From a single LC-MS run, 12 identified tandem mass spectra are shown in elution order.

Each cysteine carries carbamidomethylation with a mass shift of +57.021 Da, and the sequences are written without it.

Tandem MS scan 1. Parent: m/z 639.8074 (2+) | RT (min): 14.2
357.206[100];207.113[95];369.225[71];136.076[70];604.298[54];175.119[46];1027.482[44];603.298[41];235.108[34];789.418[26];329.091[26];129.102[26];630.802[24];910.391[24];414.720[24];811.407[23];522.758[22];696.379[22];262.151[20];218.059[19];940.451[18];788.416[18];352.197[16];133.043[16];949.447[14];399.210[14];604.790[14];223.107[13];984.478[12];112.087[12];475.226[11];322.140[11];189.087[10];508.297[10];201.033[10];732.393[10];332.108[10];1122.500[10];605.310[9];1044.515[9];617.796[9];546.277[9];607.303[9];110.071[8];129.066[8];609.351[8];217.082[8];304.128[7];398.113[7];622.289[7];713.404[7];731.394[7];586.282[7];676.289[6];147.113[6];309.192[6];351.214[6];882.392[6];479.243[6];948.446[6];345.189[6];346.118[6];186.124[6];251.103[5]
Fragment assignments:
y1+ +R: 175.12
y3+ +PP: 369.23
y6+ +STR: 713.40
y6++: 357.21
y7++ +D: 414.72
y8++ +E: 479.24
y9+ +S: 1044.52
y9++: 522.76
b2+ +AY: 235.11
b3+ +S: 322.14
b8+: 910.39
y3-H2O+: 351.21
y3-NH3+: 352.20
y4-NH3+: 508.30
y5-NH3+: 609.35
y6-NH3+: 696.38
y7-NH3+: 811.41
y8-NH3+: 940.45
y9-NH3+: 1027.48
b3-H2O+: 304.13
a2+: 207.11
a8+: 882.39
precursor-H2O++: 630.80
int(ST): 189.09
int(SE): 217.08
int(YS-CO): 223.11
int(YS): 251.10
int(SED): 332.11
int(STR): 345.19
immonium R-NH3: 112.09
immonium Y: 136.08
Rank 1: AYSEDSTRPPR
How sure: 0.99
PTMs: none | Calculated mass: 1277.6000 Da

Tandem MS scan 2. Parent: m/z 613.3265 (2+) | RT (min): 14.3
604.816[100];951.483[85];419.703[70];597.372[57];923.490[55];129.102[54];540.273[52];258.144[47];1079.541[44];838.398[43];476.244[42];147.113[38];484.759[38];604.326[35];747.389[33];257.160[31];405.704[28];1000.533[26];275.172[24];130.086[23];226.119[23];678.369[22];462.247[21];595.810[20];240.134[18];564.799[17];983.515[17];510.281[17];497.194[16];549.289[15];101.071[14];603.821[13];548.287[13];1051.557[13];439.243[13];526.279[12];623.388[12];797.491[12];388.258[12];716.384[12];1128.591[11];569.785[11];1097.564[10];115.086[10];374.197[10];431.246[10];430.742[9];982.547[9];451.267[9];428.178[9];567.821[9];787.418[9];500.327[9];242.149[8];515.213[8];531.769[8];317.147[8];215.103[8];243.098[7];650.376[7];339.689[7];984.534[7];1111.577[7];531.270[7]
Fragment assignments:
y1+ +K: 147.11
y2+ +Q: 275.17
y3+ +L: 388.26
y4+ +C: 548.29
y6+ +PA: 716.38
y7+ +A: 787.42
y9+ +GR: 1000.53
y10+ +Q: 1128.59
y10++: 564.80
b2+ +PQ: 226.12
b4+ +GR: 439.24
b5+ +A: 510.28
b7+ +PA: 678.37
b7++: 339.69
b8+ +C: 838.40
b8++: 419.70
b9+ +L: 951.48
b9++: 476.24
b10+ +Q: 1079.54
b10++: 540.27
y1-H2O+: 129.10
y1-NH3+: 130.09
y2-H2O+: 257.16
y2-NH3+: 258.14
y9-NH3+: 983.52
y10-NH3+: 1111.58
b10-NH3++: 531.77
a7+: 650.38
a9+: 923.49
precursor-H2O++: 604.33
precursor-NH3++: 604.82
int(APA): 240.13
int(LQ): 242.15
immonium Q: 101.07
Rank 1: PQGRAPACLQK
How sure: 0.99
PTMs: only the fixed ones | Calculated mass: 1224.6397 Da

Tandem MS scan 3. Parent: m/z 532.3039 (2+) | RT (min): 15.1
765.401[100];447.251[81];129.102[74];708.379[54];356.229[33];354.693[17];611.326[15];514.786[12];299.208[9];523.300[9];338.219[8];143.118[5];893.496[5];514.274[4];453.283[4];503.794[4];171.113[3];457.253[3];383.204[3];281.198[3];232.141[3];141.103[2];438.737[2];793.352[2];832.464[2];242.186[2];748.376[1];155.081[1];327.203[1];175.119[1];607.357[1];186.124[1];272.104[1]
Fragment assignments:
y1+ +R: 175.12
y2+ +G: 232.14
y4+ +PQ: 457.25
y5+ +G: 514.27
y6+ +P: 611.33
y7+ +P: 708.38
y7++: 354.69
y8+ +G: 765.40
y8++: 383.20
y9+ +K: 893.50
y9++: 447.25
y10++ +L: 503.79
b2+ +GL: 171.11
b3+ +K: 299.21
b4+ +G: 356.23
b5+ +P: 453.28
b7+ +PG: 607.36
b9+ +PQ: 832.46
y8-NH3+: 748.38
y9-NH3++: 438.74
b3-H2O+: 281.20
b4-H2O+: 338.22
a2+: 143.12
precursor-H2O++: 523.30
int(GP): 155.08
int(KG): 186.12
int(LK): 242.19
Rank 1: GLKGPPGPQGR
How sure: 0.99
PTMs: none | Calculated mass: 1062.5934 Da

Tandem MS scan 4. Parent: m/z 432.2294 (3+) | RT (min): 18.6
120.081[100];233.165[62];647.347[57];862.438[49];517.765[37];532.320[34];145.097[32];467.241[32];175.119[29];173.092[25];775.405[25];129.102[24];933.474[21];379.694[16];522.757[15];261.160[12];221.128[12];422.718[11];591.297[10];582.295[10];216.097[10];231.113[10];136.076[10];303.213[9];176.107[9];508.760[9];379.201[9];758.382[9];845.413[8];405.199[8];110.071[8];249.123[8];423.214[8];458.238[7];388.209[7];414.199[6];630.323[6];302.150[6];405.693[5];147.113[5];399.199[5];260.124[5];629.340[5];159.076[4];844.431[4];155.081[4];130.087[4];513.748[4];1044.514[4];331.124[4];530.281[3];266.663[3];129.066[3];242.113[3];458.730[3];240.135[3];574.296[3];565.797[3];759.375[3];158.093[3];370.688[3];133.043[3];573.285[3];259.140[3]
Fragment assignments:
y1+ +R: 175.12
y2+ +K: 303.21
y4+ +TQ: 532.32
y4++: 266.66
y5+ +D: 647.35
y6+ +Q: 775.41
y6++: 388.21
y7+ +S: 862.44
y8+ +A: 933.47
y8++: 467.24
y9++ +T: 517.77
y10++ +F: 591.30
b2+ +LF: 261.16
y1-NH3+: 158.09
y5-H2O+: 629.34
y6-NH3+: 758.38
y6-H2O++: 379.20
y6-NH3++: 379.69
y7-H2O+: 844.43
y7-NH3+: 845.41
y7-H2O++: 422.72
y7-NH3++: 423.21
y8-H2O++: 458.24
y8-NH3++: 458.73
y9-H2O++: 508.76
y10-H2O++: 582.30
b6-H2O+: 630.32
a2+: 233.17
int(TA-CO): 145.10
int(TA-H2O): 155.08
int(AS): 159.08
int(TA): 173.09
int(SQ): 216.10
int(FT-CO): 221.13
int(FT-H2O): 231.11
int(TAS-H2O): 242.11
int(FT): 249.12
int(TAS): 260.12
int(SQD): 331.12
immonium F: 120.08
Rank 1: LFTASQDTQKR
How sure: 0.99
PTMs: none | Calculated mass: 1293.6677 Da

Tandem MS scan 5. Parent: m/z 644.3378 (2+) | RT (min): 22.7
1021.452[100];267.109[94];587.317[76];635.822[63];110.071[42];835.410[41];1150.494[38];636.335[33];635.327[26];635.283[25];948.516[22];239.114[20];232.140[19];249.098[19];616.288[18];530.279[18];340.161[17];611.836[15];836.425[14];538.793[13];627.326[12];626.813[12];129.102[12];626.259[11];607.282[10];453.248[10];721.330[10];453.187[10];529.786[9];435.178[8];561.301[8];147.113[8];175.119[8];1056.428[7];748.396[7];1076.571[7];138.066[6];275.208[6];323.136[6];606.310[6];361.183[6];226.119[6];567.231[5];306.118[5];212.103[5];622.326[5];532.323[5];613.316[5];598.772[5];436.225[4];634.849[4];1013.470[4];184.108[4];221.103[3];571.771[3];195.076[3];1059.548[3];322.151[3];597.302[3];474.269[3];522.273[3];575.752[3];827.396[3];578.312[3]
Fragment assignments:
y1+ +K: 147.11
y2+ +K: 275.21
y4+ +AW: 532.32
y6+ +SE: 748.40
y8+ +LS: 948.52
y9+ +Q: 1076.57
y9++: 538.79
y10++ +P: 587.32
b2+ +NP: 212.10
b3+ +Q: 340.16
b4+ +L: 453.25
b8+: 827.40
b9+ +W: 1013.47
y1-H2O+: 129.10
y9-NH3+: 1059.55
y9-H2O++: 529.79
y9-NH3++: 530.28
y10-H2O++: 578.31
b2-NH3+: 195.08
b3-H2O+: 322.15
b3-NH3+: 323.14
b4-NH3+: 436.23
b5-H2O+: 522.27
a2+: 184.11
precursor-H2O++: 635.33
precursor-NH3++: 635.82
Rank 1: NPQLSSEAWKK
How sure: 0.99
PTMs: none | Calculated mass: 1286.6619 Da

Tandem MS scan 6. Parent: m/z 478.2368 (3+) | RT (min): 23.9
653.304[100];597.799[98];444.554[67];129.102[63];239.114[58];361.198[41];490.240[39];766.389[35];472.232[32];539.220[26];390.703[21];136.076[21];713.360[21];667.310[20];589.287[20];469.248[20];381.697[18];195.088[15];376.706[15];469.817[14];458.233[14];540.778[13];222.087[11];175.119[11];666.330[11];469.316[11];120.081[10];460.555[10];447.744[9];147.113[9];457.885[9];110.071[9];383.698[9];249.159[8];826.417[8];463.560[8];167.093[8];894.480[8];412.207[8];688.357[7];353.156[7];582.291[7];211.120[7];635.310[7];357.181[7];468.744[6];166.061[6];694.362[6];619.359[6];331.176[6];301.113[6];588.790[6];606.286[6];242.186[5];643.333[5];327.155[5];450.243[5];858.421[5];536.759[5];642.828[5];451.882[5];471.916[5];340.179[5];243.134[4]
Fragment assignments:
y1+ +R: 175.12
y2+ +W: 361.20
y3+ +E: 490.24
y4+ +Y: 653.30
y4++: 327.16
y5+ +L: 766.39
y5++: 383.70
y6+ +K: 894.48
y6++: 447.74
y8++ +GE: 540.78
y9++ +N: 597.80
y10++ +H: 666.33
y10+++: 444.55
b2+ +TH: 239.11
b3+ +N: 353.16
b5+ +GE: 539.22
b6+ +K: 667.31
b7++ +L: 390.70
b8++ +Y: 472.23
b9++ +E: 536.76
y9-H2O++: 588.79
y9-NH3++: 589.29
b7-H2O++: 381.70
a2+: 211.12
int(KL): 242.19
int(NGE): 301.11
immonium H: 110.07
immonium Y: 136.08
Rank 1: THNGEKLYEWR
How sure: 0.99
PTMs: none | Calculated mass: 1431.6895 Da

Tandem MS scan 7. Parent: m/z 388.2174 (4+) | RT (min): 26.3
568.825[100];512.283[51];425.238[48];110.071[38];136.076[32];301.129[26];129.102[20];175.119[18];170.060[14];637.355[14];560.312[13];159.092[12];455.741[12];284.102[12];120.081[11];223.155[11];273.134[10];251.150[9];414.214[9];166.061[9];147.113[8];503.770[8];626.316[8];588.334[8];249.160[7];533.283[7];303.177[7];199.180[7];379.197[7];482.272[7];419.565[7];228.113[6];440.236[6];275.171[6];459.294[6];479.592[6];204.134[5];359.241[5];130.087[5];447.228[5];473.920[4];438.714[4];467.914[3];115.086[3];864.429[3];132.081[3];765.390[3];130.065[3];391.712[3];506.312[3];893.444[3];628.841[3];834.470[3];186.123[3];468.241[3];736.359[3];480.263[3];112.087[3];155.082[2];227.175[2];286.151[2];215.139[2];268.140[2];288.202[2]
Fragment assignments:
y1+ +R: 175.12
y2+ +Q: 303.18
y3+ +H: 440.24
y4+ +W: 626.32
y5++ +R: 391.71
y6++ +Q: 455.74
y7++ +L: 512.28
y8++ +L: 568.83
y9++ +H: 637.36
y9+++: 425.24
y10+++ +Y: 479.59
b3+ +LYH: 414.21
y2-NH3+: 286.15
y5-NH3+: 765.39
y6-NH3+: 893.44
y6-NH3++: 447.23
y7-NH3++: 503.77
y8-NH3++: 560.31
y9-NH3++: 628.84
a2+: 249.16
int(LL-CO): 199.18
int(HL-CO): 223.16
int(LL): 227.18
int(HL): 251.15
int(YH-CO): 273.13
int(YH): 301.13
immonium H: 110.07
immonium R-NH3: 112.09
immonium Y: 136.08
immonium W: 159.09
Rank 1: LYHLLQRWHQR
How sure: 0.99
PTMs: none | Calculated mass: 1548.8426 Da

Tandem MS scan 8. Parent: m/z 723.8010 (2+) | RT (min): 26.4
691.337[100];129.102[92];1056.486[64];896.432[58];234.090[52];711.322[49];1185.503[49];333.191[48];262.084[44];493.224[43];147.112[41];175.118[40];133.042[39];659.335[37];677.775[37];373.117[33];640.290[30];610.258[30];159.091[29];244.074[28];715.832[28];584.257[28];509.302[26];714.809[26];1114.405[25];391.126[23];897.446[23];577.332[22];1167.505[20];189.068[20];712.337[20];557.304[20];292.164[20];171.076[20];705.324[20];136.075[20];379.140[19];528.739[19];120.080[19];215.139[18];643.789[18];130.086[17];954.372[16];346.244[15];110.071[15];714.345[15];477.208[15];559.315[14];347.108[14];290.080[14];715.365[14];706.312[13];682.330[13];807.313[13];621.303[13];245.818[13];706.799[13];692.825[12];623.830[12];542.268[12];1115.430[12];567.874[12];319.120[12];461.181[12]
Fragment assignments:
y1+ +K: 147.11
y2+ +W: 333.19
y3+ +C: 493.22
y4+ +F: 640.29
y5+ +A: 711.32
y7+ +GK: 896.43
y8+ +C: 1056.49
y8++: 528.74
y9+ +E: 1185.50
y10++ +T: 643.79
b2+ +CT: 262.08
b3+ +E: 391.13
b7+: 807.31
b8+ +F: 954.37
b9+ +C: 1114.41
y1-H2O+: 129.10
y1-NH3+: 130.09
y9-H2O+: 1167.51
y9-H2O++: 584.26
b2-H2O+: 244.07
b3-H2O+: 373.12
a1+: 133.04
a2+: 234.09
precursor-H2O++: 714.81
int(EC): 290.08
int(AFC): 379.14
immonium F: 120.08
immonium W: 159.09
Rank 1: CTECGKAFCWK
How sure: 0.99
PTMs: only the fixed ones | Calculated mass: 1445.5890 Da

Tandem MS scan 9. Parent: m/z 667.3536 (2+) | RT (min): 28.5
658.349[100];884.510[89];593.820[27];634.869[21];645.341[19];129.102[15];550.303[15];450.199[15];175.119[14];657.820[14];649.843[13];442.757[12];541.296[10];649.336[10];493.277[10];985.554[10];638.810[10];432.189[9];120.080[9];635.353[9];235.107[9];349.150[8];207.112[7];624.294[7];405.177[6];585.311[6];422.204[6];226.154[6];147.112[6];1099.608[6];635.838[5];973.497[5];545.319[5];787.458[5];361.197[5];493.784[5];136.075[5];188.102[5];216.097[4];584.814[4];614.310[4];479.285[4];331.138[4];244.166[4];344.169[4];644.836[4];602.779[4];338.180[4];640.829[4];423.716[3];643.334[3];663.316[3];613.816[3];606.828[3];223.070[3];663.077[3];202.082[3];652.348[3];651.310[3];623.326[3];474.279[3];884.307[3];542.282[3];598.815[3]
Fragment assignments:
y1+ +R: 175.12
y2+ +W: 361.20
y3+ +L: 474.28
y4+ +A: 545.32
y6+ +KN: 787.46
y7+ +P: 884.51
y7++: 442.76
y8+ +T: 985.55
y8++: 493.28
y9+ +N: 1099.61
y9++: 550.30
y10++ +S: 593.82
b2+ +FS: 235.11
b3+ +N: 349.15
b4+ +T: 450.20
b6++ +PK: 338.18
b9+ +NAL: 973.50
y2-NH3+: 344.17
y9-H2O++: 541.30
y10-H2O++: 584.81
y10-NH3++: 585.31
b3-H2O+: 331.14
b4-H2O+: 432.19
b8-NH3++: 422.20
a2+: 207.11
precursor-H2O++: 658.35
int(NT-CO): 188.10
int(SN): 202.08
int(NT): 216.10
int(PK): 226.15
immonium F: 120.08
Rank 1: FSNTPKNALWR
How sure: 0.99
PTMs: none | Calculated mass: 1332.6939 Da

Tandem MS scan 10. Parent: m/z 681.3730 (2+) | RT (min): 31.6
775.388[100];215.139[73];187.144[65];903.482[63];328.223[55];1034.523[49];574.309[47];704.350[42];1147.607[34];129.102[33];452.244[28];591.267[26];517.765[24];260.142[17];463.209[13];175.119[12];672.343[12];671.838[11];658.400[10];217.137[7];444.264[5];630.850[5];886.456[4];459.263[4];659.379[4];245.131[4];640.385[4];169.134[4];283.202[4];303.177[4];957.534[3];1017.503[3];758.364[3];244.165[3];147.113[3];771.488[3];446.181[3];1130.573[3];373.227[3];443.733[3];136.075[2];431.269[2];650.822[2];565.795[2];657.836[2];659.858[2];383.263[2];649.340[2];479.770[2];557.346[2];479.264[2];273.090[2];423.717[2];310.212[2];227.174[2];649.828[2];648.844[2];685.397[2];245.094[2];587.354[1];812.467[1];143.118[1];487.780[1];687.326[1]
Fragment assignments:
y1+ +R: 175.12
y2+ +Q: 303.18
y3+ +C: 463.21
y4+ +Q: 591.27
y5+ +L: 704.35
y6+ +A: 775.39
y7+ +K: 903.48
y7++: 452.24
y8+ +M: 1034.52
y8++: 517.77
y9+ +L: 1147.61
y9++: 574.31
y10++ +I: 630.85
b2+ +TI: 215.14
b3+ +L: 328.22
b4+ +M: 459.26
b5+ +K: 587.35
b6+ +A: 658.40
y3-NH3+: 446.18
y5-NH3+: 687.33
y6-NH3+: 758.36
y7-NH3+: 886.46
y7-NH3++: 443.73
y8-NH3+: 1017.50
y9-NH3+: 1130.57
y9-NH3++: 565.80
b3-H2O+: 310.21
b6-H2O+: 640.39
a2+: 187.14
a4+: 431.27
int(LM-CO): 217.14
int(IL): 227.17
int(LM): 245.13
int(MK): 260.14
int(LMK): 373.23
int(LMKA): 444.26
Rank 1: TILMKALQCQR
How sure: 0.99
PTMs: only the fixed ones | Calculated mass: 1360.7319 Da

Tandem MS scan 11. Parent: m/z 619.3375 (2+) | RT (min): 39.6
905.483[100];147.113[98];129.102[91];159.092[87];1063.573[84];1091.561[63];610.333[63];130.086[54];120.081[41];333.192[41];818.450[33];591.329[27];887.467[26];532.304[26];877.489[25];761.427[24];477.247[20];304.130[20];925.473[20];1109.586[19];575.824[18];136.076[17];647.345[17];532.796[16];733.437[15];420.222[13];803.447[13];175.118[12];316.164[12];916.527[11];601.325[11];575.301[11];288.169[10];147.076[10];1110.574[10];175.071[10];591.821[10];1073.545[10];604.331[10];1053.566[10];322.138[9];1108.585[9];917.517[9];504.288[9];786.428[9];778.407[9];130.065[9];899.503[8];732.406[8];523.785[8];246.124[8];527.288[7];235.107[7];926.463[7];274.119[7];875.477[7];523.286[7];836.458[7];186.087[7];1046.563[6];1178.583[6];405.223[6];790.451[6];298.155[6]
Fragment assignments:
y1+ +K: 147.11
y2+ +W: 333.19
y3+ +S: 420.22
y4+ +G: 477.25
y6+ +GL: 647.35
y7+ +R: 803.45
y8+ +L: 916.53
y9++ +F: 532.30
y10++ +S: 575.82
b2+ +SS: 175.07
b3+ +F: 322.14
b5+ +LR: 591.33
b7+ +GL: 761.43
b8+ +G: 818.45
b9+ +S: 905.48
b10+ +W: 1091.56
y1-H2O+: 129.10
y1-NH3+: 130.09
y2-NH3+: 316.16
y7-NH3+: 786.43
y8-NH3+: 899.50
y9-NH3+: 1046.56
y9-NH3++: 523.79
b3-H2O+: 304.13
b9-H2O+: 887.47
b10-H2O+: 1073.55
a2+: 147.08
a7+: 733.44
a8+: 790.45
a9+: 877.49
a10+: 1063.57
precursor-H2O++: 610.33
int(SF): 235.11
int(SW-CO): 246.12
int(SW): 274.12
int(SFLR): 504.29
immonium F: 120.08
immonium W: 159.09
Rank 1: SSFLRGLGSWK
How sure: 0.99
PTMs: none | Calculated mass: 1236.6615 Da

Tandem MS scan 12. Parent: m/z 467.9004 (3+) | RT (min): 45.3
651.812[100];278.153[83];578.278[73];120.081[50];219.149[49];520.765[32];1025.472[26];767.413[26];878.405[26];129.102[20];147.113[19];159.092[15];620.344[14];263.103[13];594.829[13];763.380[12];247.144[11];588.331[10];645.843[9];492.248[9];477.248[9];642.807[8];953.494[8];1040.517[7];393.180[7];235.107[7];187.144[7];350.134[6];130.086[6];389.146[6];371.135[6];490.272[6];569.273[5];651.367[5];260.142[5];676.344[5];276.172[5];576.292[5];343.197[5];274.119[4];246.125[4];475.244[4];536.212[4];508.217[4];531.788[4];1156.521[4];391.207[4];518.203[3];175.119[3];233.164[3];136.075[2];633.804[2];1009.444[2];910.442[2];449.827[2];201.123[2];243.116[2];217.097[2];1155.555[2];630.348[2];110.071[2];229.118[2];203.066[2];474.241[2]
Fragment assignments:
y1+ +K: 147.11
y2+ +M: 278.15
y3+ +D: 393.18
y4+ +V: 492.25
y5+ +K: 620.34
y6+ +F: 767.41
y7+ +W: 953.49
y7++: 477.25
y8+ +S: 1040.52
y8++: 520.77
y9+ +D: 1155.56
y9++: 578.28
y10++ +F: 651.81
b2+ +VF: 247.14
b7+: 910.44
y1-H2O+: 129.10
y1-NH3+: 130.09
y2-H2O+: 260.14
y4-H2O+: 474.24
y9-H2O++: 569.27
y10-H2O++: 642.81
a2+: 219.15
int(DS): 203.07
int(FD-CO): 235.11
int(SW-CO): 246.13
int(FD): 263.10
int(SW): 274.12
int(FK): 276.17
int(KVD): 343.20
int(FDS): 350.13
int(DSW-H2O): 371.14
int(DSW): 389.15
int(FDSW): 536.21
immonium F: 120.08
immonium W: 159.09
Rank 1: VFDSWFKVDMK
How sure: 0.99
PTMs: none | Calculated mass: 1400.6799 Da

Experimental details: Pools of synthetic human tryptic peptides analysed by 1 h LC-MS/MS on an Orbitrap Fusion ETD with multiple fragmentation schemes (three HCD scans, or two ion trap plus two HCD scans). Recorded for this sample: run type: standard. Fragmentation was done with HCD. The sample consists of synthetic peptides.